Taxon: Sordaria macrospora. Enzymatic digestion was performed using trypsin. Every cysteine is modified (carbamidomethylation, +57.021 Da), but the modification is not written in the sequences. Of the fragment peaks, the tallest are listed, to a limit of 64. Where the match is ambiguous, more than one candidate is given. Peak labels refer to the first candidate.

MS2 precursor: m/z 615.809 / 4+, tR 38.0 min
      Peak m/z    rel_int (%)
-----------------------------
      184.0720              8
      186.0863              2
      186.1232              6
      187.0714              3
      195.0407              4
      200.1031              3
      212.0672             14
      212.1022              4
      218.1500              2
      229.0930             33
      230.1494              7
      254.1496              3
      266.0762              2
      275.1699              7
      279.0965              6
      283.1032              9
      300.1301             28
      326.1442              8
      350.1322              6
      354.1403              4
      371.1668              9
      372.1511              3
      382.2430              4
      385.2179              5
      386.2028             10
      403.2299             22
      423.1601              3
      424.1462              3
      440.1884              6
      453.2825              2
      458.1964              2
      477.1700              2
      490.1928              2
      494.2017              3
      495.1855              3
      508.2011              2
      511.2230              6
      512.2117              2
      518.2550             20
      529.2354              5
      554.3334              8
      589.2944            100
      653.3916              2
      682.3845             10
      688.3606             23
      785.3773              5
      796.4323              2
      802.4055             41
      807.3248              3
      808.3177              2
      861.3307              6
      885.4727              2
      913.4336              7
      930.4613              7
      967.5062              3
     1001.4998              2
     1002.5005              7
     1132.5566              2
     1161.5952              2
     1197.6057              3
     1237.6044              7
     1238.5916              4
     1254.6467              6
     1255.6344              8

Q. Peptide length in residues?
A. A total of 25 residues.

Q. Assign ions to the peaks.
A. 218.1500 (y2 +AK) | 275.1699 (y3 +G) | 403.2299 (y4 +Q) | 518.2550 (y5 +D) | 589.2944 (y6 +A) | 688.3606 (y7 +V) | 802.4055 (y8 +N) | 930.4613 (y9 +Q) | 1001.4998 (y10 +A) | 1254.6467 (y13 +GPV) | 229.0930 (b2 +NN) | 300.1301 (b3 +A) | 371.1668 (b4 +A) | 458.1964 (b5 +S) | 529.2354 (b6 +A) | 807.3248 (b8 +YD) | 385.2179 (y4-H2O) | 386.2028 (y4-NH3) | 785.3773 (y8-NH3) | 913.4336 (y9-NH3) | 1237.6044 (y13-NH3) | 212.0672 (b2-NH3) | 283.1032 (b3-NH3) | 354.1403 (b4-NH3) | 440.1884 (b5-H2O) | 511.2230 (b6-H2O) | 512.2117 (b6-NH3) | 861.3307 (b9-NH3) | 186.0863 (internal NA) | 186.1232 (internal KG) | 187.0714 (internal DA) | 200.1031 (internal AQ) | 230.1494 (internal TK) | 254.1496 (internal GPV) | 279.0965 (internal YD) | 350.1322 (internal AYD) | 372.1511 (internal ADQG) | 382.2430 (internal KGPV)

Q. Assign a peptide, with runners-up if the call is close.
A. NNAASAYDAVTKGPVAQNVADQGAK (prob. 99%)

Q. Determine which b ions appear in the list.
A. b2, b3, b4, b5, b6 and b8.

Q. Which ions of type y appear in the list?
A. y2, y3, y4, y5, y6, y7, y8, y9, y10 and y13.